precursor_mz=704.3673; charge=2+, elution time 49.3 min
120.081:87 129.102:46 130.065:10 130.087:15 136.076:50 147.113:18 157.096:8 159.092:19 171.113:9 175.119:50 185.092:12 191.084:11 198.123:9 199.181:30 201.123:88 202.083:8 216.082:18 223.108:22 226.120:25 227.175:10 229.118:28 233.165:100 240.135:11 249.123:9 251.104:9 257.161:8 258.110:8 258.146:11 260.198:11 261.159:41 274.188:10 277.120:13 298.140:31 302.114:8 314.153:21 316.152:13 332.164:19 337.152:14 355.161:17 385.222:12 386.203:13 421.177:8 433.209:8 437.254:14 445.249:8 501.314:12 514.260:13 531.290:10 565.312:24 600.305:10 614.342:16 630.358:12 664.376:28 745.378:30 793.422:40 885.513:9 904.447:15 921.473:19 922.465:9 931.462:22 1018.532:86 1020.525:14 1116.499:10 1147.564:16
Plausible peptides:
#1 IFEPQEVQYVR 99%
Modifications: none
Molecular formula: C65H98N16O19
Monoisotopic mass: 1406.7194 Da
Precursor error: +0.4 ppm
Bond coverage: 9 of 10
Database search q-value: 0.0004
Specificity: one end was not made by the enzyme
Order not fixed by the main ion series: I1-F2
Peak identities: 175.119 = y1 | 274.188 = y2 | 437.254 = y3 | 565.312 = y4 | 664.376 = y5 | 793.422 = y6 | 921.473 = y7 | 1018.532 = y8 | 1147.564 = y9 | 261.159 = b2 | 257.161 = y2-NH3 | 904.447 = y7-NH3 | 233.165 = a2 | 198.123 = int(PQ-CO) | 201.123 = int(EV-CO) | 226.120 = int(PQ) | 229.118 = int(EV) | 249.123 = int(FE-CO) | 258.110 = int(QE) | 277.120 = int(FE) | 337.152 = int(EPQ-H2O) | 355.161 = int(EPQ) | 120.081 = immonium F | 136.076 = immonium Y

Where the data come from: Conditions of this sample: material: conidial surface peptides (trypsin shaving); medium: potato dextrose agar. Protease: trypsin. The measurements were made on Q Exactive HF.